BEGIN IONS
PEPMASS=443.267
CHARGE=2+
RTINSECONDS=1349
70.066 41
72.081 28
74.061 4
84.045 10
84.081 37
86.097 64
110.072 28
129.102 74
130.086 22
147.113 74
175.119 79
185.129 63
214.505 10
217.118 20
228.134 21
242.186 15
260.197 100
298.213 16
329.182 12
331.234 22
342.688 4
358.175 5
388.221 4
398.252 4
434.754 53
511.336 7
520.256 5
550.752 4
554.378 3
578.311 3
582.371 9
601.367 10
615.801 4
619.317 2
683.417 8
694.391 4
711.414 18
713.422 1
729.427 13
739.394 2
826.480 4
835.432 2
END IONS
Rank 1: RQLLAER, confident
Mods: none; Share of listed intensity explained: 33%; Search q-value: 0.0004; Precursor neutral mass: 884.519 Da; Order taken from the database: none
Annotated peaks:
- imm. E-H2O, 84.045
- imm. L/I, 86.097
- y1, 175.119
- internal LLA, 298.213
- y3-NH3, 358.175
- b3, 398.252
- parent-NH3^2, 434.754
- b4, 511.336
- a5, 554.378
- b5, 582.371
- y5, 601.367
- a6, 683.417
- b6-NH3, 694.391
- b6, 711.414
- y6, 729.427

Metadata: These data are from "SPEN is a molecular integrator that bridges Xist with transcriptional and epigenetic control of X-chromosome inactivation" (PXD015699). This sample is of Mus musculus origin. Digestion: trypsin. Fragmentation was carried out by HCD, with Q Exactive HF-X as the instrument.